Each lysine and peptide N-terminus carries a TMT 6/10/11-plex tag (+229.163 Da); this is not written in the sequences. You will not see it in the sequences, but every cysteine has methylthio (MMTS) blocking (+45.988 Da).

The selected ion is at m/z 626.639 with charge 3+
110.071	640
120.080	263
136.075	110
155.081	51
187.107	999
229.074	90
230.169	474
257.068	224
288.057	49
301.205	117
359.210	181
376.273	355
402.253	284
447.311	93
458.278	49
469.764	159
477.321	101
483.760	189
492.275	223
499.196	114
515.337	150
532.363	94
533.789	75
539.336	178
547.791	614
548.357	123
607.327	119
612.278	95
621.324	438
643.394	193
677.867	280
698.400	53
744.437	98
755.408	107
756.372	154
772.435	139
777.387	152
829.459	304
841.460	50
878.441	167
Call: ATLQEGHQFLCSTPA
Confidence: 99%
Molecular formula: C78[13C]4H129N20[15N]O25S2; Calculated mass: 1876.9014 Da; Bonds covered: 11 of 14; Precursor neutral mass: 1876.895 Da; Order not fixed by the main ion series: C11-T13, P14-A15
Ion assignments:
110.071	640 <imm. H>
120.080	263 <imm. F>
136.075	110 <unassigned>
155.081	51 <unassigned>
187.107	999 <y2>
229.074	90 <unassigned>
230.169	474 <tag ion>
257.068	224 <unassigned>
288.057	49 <unassigned>
301.205	117 <b1>
359.210	181 <unassigned>
376.273	355 <unassigned>
402.253	284 <b2>
447.311	93 <unassigned>
458.278	49 <unassigned>
469.764	159 <unassigned>
477.321	101 <unassigned>
483.760	189 <b7²⁺>
492.275	223 <unassigned>
499.196	114 <unassigned>
515.337	150 <b3>
532.363	94 <unassigned>
533.789	75 <unassigned>
539.336	178 <unassigned>
547.791	614 <b8²⁺>
548.357	123 <unassigned>
607.327	119 <unassigned>
612.278	95 <unassigned>
621.324	438 <b9²⁺>
643.394	193 <b4>
677.867	280 <b10²⁺>
698.400	53 <unassigned>
744.437	98 <a5>
755.408	107 <b5-NH3>
756.372	154 <unassigned>
772.435	139 <b5>
777.387	152 <unassigned>
829.459	304 <b6>
841.460	50 <unassigned>
878.441	167 <unassigned>

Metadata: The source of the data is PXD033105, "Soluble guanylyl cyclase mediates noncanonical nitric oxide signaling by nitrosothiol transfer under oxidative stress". Organisms in this study: Mus musculus and Rattus norvegicus. Digestion enzyme: trypsin. The mass spectrometer was Q Exactive HF.